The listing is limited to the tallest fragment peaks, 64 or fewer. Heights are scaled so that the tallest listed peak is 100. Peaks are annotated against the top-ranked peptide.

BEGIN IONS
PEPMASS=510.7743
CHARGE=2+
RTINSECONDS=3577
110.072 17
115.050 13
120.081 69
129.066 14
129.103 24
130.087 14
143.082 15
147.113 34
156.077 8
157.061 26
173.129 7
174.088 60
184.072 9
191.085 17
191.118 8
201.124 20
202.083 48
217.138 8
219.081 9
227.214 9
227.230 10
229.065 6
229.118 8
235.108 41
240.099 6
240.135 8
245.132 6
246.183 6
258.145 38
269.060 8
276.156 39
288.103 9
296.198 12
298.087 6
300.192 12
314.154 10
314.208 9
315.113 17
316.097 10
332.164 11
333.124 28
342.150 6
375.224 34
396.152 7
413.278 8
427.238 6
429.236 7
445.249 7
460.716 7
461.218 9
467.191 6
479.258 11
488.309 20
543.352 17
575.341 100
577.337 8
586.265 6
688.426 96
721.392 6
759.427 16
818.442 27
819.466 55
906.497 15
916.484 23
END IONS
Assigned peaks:
- 147.113: y1 +K
- 276.156: y2 +E
- 375.224: y3 +V
- 488.309: y4 +L
- 575.341: y5 +S
- 688.426: y6 +I
- 819.466: y7 +M
- 906.497: y8 +S
- 202.083: b2 +NS
- 333.124: b3 +M
- 129.103: y1-H2O
- 130.087: y1-NH3
- 258.145: y2-H2O
- 184.072: b2-H2O
- 315.113: b3-H2O
- 316.097: b3-NH3
- 174.088: a2
- 173.129: internal IS-CO
- 191.085: internal SM-CO
- 201.124: internal IS
- 217.138: internal MI-CO
- 219.081: internal SM
- 229.118: internal VE
- 245.132: internal MI
- 296.198: internal ISL-H2O
- 300.192: internal SLV
- 314.154: internal SMI-H2O
- 314.208: internal ISL
- 332.164: internal SMI
- 413.278: internal ISLV
- 429.236: internal SLVE
- 445.249: internal MISL
Candidate sequences:
1. NSMISLVEK, firm, 99%
Monoisotopic mass: 1019.5321 Da | Mass error: +1.9 ppm | Measured neutral mass: 1019.534 Da | Stretches of unproven order: none

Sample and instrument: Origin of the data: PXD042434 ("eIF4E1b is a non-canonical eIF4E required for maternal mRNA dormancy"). Taxon: Danio rerio. Proteins were subjected to digestion with trypsin. Acquired with HCD fragmentation.